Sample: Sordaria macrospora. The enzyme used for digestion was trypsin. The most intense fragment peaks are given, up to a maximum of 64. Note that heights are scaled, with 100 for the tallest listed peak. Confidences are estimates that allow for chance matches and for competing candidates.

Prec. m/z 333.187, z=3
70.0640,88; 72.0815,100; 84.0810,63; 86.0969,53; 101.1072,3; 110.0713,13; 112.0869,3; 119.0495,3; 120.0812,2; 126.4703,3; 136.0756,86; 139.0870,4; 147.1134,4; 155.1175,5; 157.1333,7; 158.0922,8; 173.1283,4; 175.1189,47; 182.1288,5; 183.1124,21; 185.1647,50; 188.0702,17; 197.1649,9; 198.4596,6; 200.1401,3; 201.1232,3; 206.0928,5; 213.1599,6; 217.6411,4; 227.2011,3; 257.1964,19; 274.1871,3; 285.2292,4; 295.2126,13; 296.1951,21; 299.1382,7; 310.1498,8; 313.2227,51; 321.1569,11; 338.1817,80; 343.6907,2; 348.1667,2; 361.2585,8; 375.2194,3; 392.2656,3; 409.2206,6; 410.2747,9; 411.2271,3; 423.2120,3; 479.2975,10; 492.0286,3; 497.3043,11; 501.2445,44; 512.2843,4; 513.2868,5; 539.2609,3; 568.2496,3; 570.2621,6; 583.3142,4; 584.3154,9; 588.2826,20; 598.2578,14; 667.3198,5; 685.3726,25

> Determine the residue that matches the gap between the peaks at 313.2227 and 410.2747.
The spacing of 97.0520 matches proline (P), whose residue mass is 97.0528.

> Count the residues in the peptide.
A total of 8 residues.

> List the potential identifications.
KAIPSYYR
Probability correct: 99%

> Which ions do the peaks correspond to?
{"imm P": 70.0640, "imm K-NH3": 84.0810, "imm L/I": 86.0969, "a1": 101.1072, "imm R-NH3": 112.0869, "imm Y": 136.0756, "y1-NH3": 158.0922, "y1": 175.1189, "b2-H2O": 182.1288, "b2-NH3": 183.1124, "b2": 200.1401, "a3": 285.2292, "b3-H2O": 295.2126, "b3-NH3": 296.1951, "b3": 313.2227, "y2-NH3": 321.1569, "y2": 338.1817, "b4-H2O": 392.2656, "b4": 410.2747, "b5-H2O": 479.2975, "b5": 497.3043, "y3": 501.2445, "y4-H2O": 570.2621, "y4": 588.2826, "y5-H2O": 667.3198}